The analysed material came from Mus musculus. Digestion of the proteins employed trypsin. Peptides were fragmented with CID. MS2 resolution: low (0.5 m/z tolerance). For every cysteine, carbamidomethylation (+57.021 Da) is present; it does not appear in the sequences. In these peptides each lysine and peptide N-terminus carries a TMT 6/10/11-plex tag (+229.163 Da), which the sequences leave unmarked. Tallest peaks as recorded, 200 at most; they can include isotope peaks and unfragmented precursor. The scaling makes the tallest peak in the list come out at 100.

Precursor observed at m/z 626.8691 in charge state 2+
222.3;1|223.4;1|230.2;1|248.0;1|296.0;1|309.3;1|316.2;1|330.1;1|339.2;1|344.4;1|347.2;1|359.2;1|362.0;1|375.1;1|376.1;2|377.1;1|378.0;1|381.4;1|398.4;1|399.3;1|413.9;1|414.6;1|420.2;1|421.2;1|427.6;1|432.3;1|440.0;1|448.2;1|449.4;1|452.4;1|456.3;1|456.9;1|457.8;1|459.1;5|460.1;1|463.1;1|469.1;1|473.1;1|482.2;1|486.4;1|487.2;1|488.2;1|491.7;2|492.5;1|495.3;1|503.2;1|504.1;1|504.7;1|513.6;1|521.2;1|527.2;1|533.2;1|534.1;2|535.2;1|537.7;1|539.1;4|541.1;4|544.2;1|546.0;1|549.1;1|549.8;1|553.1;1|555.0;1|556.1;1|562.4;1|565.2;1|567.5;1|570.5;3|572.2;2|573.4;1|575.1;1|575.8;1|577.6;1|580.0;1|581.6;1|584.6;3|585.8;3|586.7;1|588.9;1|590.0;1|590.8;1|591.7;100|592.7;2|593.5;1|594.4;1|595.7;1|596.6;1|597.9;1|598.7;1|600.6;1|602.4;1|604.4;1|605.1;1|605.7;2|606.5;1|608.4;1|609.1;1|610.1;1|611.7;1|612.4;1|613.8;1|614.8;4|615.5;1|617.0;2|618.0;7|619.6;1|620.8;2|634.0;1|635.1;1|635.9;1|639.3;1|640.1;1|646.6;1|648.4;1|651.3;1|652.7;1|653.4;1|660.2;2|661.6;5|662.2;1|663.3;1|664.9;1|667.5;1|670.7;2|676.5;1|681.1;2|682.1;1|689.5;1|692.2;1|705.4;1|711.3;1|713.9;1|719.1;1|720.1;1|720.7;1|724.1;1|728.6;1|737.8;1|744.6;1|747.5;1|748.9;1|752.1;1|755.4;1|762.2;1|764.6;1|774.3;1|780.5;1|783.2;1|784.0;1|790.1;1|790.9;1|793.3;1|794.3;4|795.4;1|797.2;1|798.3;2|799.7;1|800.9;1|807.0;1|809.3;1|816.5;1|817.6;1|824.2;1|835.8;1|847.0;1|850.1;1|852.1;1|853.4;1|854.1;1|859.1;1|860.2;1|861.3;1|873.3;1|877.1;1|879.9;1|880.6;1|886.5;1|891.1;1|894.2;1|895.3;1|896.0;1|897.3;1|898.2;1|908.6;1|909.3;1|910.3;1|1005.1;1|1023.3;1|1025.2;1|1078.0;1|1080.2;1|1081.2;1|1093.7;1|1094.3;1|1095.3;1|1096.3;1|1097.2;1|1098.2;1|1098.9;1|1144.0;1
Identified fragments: y4 at 681.1; y5 +L at 794.3; b2 +ND at 459.1; b2 M+1 at 460.1; y4 M+1 at 682.1; y5 M+1 at 795.4
Best hit: NDLFASK (fairly confident)
PTMs: only the fixed ones | Calculated monoisotopic mass: 1251.7229 Da | Explained intensity: 5% | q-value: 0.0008 | Protein's organism: Mus musculus | Observed mass: 1251.724 Da